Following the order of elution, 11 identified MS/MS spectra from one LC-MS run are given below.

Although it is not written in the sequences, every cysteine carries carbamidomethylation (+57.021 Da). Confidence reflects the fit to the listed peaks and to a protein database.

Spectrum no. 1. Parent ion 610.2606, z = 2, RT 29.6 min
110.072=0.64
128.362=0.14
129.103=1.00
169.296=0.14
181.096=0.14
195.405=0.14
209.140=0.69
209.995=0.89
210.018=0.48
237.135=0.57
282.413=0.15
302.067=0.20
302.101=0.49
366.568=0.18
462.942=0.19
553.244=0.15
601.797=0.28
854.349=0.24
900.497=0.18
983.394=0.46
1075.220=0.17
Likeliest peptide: HVEFENECR
Confidence: strong
PTMs: only the fixed ones
Molecular formula: C50H74N16O18S
Share of listed intensity explained: 35%
Neutral mass: 1218.507 Da
Assigned peaks:
m/z 209.140: a2+
m/z 110.072: Imm-H
m/z 237.135: b2+
m/z 983.394: y7+
m/z 854.349: y6+

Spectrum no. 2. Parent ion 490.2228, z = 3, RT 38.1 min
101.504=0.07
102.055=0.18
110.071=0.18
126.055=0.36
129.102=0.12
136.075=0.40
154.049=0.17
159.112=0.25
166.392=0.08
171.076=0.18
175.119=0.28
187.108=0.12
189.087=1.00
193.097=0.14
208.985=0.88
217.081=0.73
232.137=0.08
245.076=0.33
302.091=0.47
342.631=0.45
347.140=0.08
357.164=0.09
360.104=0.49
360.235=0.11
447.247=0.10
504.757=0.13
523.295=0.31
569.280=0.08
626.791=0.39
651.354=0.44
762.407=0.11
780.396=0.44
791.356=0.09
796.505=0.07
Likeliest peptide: SEDEDIEQYGRK
Confidence: very strong
PTMs: none
Molecular formula: C60H93N17O26
Share of listed intensity explained: 56%
Neutral mass: 1467.647 Da
Assigned peaks:
m/z 189.087: a2+
m/z 217.081: b2+
m/z 360.104: int DED
m/z 780.396: y6+
m/z 651.354: y5+
m/z 136.075: Imm-Y
m/z 626.791: y10++
m/z 245.076: int ED
m/z 523.295: y4+
m/z 102.055: Imm-E
m/z 504.757: y8++
m/z 129.102: y1-H2O+
m/z 360.235: y3+
m/z 447.247: y7++
m/z 569.280: y9++

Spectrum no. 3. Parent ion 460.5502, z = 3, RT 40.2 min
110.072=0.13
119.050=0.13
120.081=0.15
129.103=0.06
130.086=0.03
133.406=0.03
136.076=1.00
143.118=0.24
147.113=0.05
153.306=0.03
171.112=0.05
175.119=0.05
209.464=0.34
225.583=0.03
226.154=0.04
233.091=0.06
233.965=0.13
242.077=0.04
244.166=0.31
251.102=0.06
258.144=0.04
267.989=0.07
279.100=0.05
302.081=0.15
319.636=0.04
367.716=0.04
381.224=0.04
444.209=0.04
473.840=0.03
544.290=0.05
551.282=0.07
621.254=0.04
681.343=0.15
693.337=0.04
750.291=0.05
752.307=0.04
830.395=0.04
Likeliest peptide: YDSGYIHYHPK
Confidence: very strong
PTMs: none
Molecular formula: C65H86N16O18
Share of listed intensity explained: 52%
Neutral mass: 1378.629 Da
Assigned peaks:
m/z 136.076: Imm-Y
m/z 244.166: y2+
m/z 681.343: y5+
m/z 110.072: Imm-H
m/z 551.282: y9++
m/z 251.102: a2+
m/z 129.103: y1-H2O+
m/z 147.113: y1+
m/z 544.290: y4+
m/z 279.100: b2+
m/z 381.224: y3+
m/z 226.154: y2-H2O+
m/z 130.086: y1-NH3+

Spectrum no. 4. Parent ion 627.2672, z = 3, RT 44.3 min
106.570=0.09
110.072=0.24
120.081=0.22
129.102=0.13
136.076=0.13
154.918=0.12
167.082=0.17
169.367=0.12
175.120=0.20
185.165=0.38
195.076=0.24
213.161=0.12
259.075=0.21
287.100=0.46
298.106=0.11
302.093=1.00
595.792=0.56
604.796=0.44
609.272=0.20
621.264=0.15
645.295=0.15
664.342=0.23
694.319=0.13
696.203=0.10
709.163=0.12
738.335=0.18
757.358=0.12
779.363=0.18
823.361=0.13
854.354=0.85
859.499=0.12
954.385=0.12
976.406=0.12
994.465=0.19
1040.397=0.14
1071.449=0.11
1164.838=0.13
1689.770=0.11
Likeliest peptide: QM[Oxidation]EGETGHSQDGGDLFR
Confidence: strong
PTMs: oxidation on M2
Molecular formula: C75H114N24O31S
Share of listed intensity explained: 23%
Neutral mass: 1878.780 Da
Assigned peaks:
m/z 110.072: Imm-H
m/z 664.342: y6+
m/z 120.081: Imm-F
m/z 259.075: b2-NH3+
m/z 175.120: y1+
m/z 994.465: y9+
m/z 738.335: y14++
m/z 779.363: y7+
m/z 645.295: y12++
m/z 621.264: precursor-H2O+++

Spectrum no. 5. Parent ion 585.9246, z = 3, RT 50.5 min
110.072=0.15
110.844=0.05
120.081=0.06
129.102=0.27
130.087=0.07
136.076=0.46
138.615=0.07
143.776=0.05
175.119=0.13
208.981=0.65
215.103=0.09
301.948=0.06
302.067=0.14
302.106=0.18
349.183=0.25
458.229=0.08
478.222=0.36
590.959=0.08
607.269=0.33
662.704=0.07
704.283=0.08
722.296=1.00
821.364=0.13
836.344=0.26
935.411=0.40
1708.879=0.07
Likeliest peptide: GGDTFKDDVVDEESSR
Confidence: strong
PTMs: none
Molecular formula: C71H110N20O32
Share of listed intensity explained: 56%
Neutral mass: 1754.752 Da
Assigned peaks:
m/z 722.296: y6+
m/z 935.411: b9+
m/z 478.222: y4+
m/z 607.269: y5+
m/z 836.344: b8+
m/z 349.183: y3+
m/z 821.364: y7+
m/z 175.119: y1+
m/z 215.103: int DV
m/z 704.283: b7-NH3+
m/z 120.081: Imm-F

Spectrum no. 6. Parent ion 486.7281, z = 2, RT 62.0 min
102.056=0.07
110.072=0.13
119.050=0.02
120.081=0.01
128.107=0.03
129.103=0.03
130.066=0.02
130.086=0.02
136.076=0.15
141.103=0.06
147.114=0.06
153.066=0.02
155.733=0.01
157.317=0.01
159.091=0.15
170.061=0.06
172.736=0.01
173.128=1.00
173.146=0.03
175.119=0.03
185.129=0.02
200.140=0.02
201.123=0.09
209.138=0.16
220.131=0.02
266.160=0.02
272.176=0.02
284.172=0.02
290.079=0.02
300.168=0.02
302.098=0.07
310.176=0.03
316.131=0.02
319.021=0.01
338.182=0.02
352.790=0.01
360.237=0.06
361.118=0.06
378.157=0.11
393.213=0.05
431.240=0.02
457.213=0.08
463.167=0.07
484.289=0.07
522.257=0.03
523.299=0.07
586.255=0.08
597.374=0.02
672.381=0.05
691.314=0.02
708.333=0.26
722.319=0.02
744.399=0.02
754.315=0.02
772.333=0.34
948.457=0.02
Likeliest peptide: SIWEM[Oxidation]YK
Confidence: very strong
PTMs: oxidation on M5
Molecular formula: C45H65N9O13S
Share of listed intensity explained: 67%
Neutral mass: 971.442 Da
Assigned peaks:
m/z 173.128: a2+
m/z 772.333: y5+
m/z 708.333: y5-CH4SO+
m/z 159.091: Imm-W
m/z 136.076: Imm-Y
m/z 378.157: y5-NH3++
m/z 201.123: b2+
m/z 457.213: y3+
m/z 586.255: y4+
m/z 463.167: int WEM[Oxidation]
m/z 102.056: Imm-E
m/z 147.114: y1+
m/z 393.213: y3-CH4SO+
m/z 129.103: y1-H2O+
m/z 522.257: y4-CH4SO+
m/z 310.176: y2+
m/z 316.131: int WE
m/z 130.086: y1-NH3+

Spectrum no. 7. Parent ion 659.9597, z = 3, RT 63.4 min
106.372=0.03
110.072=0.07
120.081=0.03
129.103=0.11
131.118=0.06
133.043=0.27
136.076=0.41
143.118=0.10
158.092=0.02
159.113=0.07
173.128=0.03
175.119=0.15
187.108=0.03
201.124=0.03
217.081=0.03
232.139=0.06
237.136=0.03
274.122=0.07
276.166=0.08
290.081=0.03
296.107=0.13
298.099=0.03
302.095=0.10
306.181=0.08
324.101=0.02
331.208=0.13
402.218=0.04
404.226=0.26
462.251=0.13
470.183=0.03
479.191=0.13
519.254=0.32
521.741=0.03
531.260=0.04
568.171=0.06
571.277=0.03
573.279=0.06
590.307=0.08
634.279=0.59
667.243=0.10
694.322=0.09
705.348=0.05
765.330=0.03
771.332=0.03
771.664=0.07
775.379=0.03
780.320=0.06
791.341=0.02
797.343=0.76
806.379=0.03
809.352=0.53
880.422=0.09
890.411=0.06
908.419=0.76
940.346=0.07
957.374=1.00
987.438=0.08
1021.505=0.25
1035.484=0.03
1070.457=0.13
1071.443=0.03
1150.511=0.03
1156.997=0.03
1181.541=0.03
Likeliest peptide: KLCEYDVICYDDQTR
Confidence: very strong
PTMs: only the fixed ones
Molecular formula: C83H128N22O30S2
Share of listed intensity explained: 78%
Neutral mass: 1976.857 Da
Assigned peaks:
m/z 957.374: y7+
m/z 797.343: y6+
m/z 908.419: b7+
m/z 634.279: y5+
m/z 809.352: b6+
m/z 136.076: Imm-Y
m/z 519.254: y4+
m/z 133.043: Imm-C(cam)
m/z 404.226: y3+
m/z 1021.505: b8+
m/z 175.119: y1+
m/z 296.107: int CY-CO
m/z 1070.457: y8+
m/z 479.191: y7++
m/z 880.422: a7+
m/z 694.322: b5+
m/z 276.166: y2+
m/z 274.122: int LC
m/z 940.346: y7-NH3+
m/z 780.320: y6-NH3+
m/z 568.171: int CEYD
m/z 890.411: b7-H2O+
m/z 531.260: b4+
m/z 402.218: b3+
m/z 1181.541: b9+
m/z 290.081: int CE
m/z 470.183: y7-H2O++
m/z 324.101: int CY
m/z 791.341: b6-H2O+
m/z 158.092: y1-NH3+

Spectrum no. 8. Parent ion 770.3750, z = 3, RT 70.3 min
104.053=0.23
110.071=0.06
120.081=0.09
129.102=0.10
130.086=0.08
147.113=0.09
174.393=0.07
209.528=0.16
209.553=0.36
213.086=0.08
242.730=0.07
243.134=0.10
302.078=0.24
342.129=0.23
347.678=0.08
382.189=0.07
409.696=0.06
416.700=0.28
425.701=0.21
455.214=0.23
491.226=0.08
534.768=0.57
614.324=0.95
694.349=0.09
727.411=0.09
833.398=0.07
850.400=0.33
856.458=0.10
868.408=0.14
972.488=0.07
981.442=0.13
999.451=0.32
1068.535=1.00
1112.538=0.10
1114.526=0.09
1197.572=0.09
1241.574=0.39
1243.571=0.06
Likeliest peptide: HSVEIQSSMLEPDELPNAGQK
Confidence: strong
PTMs: none
Molecular formula: C97H157N27O36S
Share of listed intensity explained: 79%
Neutral mass: 2308.103 Da
Assigned peaks:
m/z 1068.535: y10+
m/z 614.324: y6+
m/z 534.768: y10++
m/z 1241.574: b11+
m/z 850.400: b8-H2O+
m/z 999.451: b9+
m/z 455.214: int LEPD
m/z 104.053: Imm-M
m/z 342.129: int EPD
m/z 425.701: b8-H2O++
m/z 868.408: b8+
m/z 981.442: b9-H2O+
m/z 243.134: int EI
m/z 856.458: y8+
m/z 1112.538: b10+
m/z 129.102: y1-H2O+
m/z 727.411: y7+
m/z 147.113: y1+
m/z 1197.572: y11+
m/z 694.349: b6+
m/z 347.678: b6++
m/z 491.226: b9-H2O++
m/z 130.086: y1-NH3+
m/z 213.086: int PD
m/z 382.189: b7-H2O++
m/z 110.071: Imm-H

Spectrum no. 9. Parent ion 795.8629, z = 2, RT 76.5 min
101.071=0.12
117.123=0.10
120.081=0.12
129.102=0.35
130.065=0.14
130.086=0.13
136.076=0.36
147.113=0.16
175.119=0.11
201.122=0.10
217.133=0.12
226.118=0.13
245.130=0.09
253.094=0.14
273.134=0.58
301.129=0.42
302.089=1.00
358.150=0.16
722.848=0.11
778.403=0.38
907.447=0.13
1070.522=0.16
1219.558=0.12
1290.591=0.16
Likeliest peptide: NWGYYEPAAASSFK
Confidence: strong
PTMs: none
Molecular formula: C75H99N17O22
Share of listed intensity explained: 58%
Neutral mass: 1589.711 Da
Assigned peaks:
m/z 273.134: a2+
m/z 301.129: b2+
m/z 778.403: y8+
m/z 136.076: Imm-Y
m/z 129.102: y1-H2O+
m/z 358.150: b3+
m/z 1070.522: y10+
m/z 1290.591: y12+
m/z 147.113: y1+
m/z 130.086: y1-NH3+
m/z 907.447: y9+
m/z 120.081: Imm-F

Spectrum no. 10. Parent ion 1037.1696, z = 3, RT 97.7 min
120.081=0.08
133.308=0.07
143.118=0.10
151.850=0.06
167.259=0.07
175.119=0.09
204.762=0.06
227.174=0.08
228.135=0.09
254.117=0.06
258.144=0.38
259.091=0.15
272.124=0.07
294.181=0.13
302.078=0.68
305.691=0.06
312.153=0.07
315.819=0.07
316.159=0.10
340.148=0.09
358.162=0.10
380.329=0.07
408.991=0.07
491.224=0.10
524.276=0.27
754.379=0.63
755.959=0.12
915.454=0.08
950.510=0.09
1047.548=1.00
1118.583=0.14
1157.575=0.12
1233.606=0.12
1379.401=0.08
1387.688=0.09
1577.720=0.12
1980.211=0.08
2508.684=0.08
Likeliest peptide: EEVQPGSESKTEVLESFDAPPVPSFEFK
Confidence: strong
PTMs: none
Molecular formula: C140H209N31O49
Share of listed intensity explained: 49%
Neutral mass: 3108.487 Da
Assigned peaks:
m/z 1047.548: y9+
m/z 754.379: y6+
m/z 524.276: y9++
m/z 259.091: b2+
m/z 1118.583: y10+
m/z 294.181: y2+
m/z 1233.606: y11+
m/z 358.162: b3+
m/z 950.510: y8+
m/z 340.148: b3-H2O+
m/z 228.135: int VQ
m/z 120.081: Imm-F

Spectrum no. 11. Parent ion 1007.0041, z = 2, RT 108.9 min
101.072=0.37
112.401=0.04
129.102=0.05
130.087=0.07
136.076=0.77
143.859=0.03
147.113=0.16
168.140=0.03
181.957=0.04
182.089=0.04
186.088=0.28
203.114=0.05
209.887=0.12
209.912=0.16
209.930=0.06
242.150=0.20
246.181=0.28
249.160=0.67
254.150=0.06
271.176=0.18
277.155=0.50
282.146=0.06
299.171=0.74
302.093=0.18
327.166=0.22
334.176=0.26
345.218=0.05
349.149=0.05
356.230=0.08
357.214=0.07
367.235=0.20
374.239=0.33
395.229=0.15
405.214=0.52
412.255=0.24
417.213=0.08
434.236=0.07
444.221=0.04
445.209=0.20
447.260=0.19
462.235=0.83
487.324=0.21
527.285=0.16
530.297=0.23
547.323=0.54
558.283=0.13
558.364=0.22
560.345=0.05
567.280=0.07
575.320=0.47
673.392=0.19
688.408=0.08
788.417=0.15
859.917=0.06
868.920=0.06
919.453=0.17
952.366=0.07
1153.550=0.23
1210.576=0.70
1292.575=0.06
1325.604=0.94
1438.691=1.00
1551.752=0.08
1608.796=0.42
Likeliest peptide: YLQGIIDGFSMDDALQVK
Confidence: very strong
PTMs: none
Molecular formula: C90H141N21O29S
Share of listed intensity explained: 79%
Neutral mass: 2011.994 Da
Assigned peaks:
m/z 1438.691: y13+
m/z 1325.604: y12+
m/z 462.235: b4+
m/z 136.076: Imm-Y
m/z 299.171: int LQG
m/z 1210.576: y11+
m/z 249.160: a2+
m/z 547.323: a5+
m/z 405.214: b3+
m/z 277.155: b2+
m/z 575.320: b5+
m/z 1608.796: y15+
m/z 101.072: Imm-Q
m/z 374.239: y3+
m/z 246.181: y2+
m/z 186.088: int QG
m/z 412.255: int LQGI
m/z 1153.550: y10+
m/z 558.364: y5+
m/z 487.324: y4+
m/z 445.209: b4-NH3+
m/z 242.150: int LQ
m/z 673.392: y6+
m/z 919.453: y8+
m/z 147.113: y1+
m/z 788.417: y7+
m/z 356.230: y3-H2O+
m/z 688.408: b6+
m/z 357.214: y3-NH3+
m/z 434.236: a4+
m/z 130.087: y1-NH3+
m/z 859.917: y16-H2O++
m/z 868.920: y16++
m/z 129.102: y1-H2O+
m/z 444.221: b4-H2O+

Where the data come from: Sample species: Arabidopsis thaliana. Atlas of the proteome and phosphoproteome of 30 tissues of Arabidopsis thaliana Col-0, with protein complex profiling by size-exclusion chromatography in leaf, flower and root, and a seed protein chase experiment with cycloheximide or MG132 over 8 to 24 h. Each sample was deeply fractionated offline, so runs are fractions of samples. Experimental condition: strain: Columbia-0; genotype: wild type. Protein cleavage by trypsin. The fragmentation method was HCD, and the measurements were made on Q Exactive HF.